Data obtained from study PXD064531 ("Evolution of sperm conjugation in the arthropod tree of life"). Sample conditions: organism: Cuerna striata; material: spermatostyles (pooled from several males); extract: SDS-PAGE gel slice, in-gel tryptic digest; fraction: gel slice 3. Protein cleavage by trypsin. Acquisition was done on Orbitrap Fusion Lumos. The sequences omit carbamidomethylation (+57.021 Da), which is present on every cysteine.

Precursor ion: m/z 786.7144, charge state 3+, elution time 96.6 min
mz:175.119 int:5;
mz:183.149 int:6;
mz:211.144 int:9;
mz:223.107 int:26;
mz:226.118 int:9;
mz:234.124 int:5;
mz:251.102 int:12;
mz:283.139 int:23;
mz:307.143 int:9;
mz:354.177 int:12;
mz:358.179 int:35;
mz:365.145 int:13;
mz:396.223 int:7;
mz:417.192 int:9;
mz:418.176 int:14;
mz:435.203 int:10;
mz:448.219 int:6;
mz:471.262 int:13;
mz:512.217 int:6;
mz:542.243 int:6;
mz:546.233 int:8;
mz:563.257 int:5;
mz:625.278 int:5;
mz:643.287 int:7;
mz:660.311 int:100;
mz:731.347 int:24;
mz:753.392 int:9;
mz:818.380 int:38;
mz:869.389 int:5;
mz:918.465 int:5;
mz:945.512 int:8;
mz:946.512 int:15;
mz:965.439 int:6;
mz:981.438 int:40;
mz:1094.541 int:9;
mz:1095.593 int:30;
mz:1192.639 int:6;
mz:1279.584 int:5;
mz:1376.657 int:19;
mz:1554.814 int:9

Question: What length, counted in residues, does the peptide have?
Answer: 20 residues long.

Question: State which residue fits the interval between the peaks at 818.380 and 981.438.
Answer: The distance between the peaks is 163.058, which fits the residue mass of tyrosine (Y), 163.063.

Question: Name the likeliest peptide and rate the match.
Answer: SYNFPLM[+15.9949]LPGQIYSAPQQCK
Est. probability: 99%

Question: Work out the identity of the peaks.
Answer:
307.14: y2
435.20: y3
563.26: y4
660.31: y5
731.35: y6
818.38: y7
981.44: y8
1094.54: y9
1376.66: y12
251.10: b2
365.15: b3
512.22: b4
869.39: b7
417.19: y3-H2O
418.18: y3-NH3
546.23: y4-NH3
643.29: y5-NH3
918.47: b8-CH4SO
965.44: b8-NH3
223.11: a2
183.15: int. PL-CO
211.14: int. PL
226.12: int. PQ
283.14: int. PGQ
354.18: int. PQQ
358.18: int. PLM[+15.9949]
396.22: int. LPGQ
471.26: int. PLM[+15.9949]L

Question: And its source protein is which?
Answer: Peptidase M12B domain-containing protein (g.35356, A0A1B6GBD3, Cuerna arida), residues 887 to 906 (other genes whose proteins hold it: 1).

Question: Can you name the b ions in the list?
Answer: b2, b3, b4 and b7.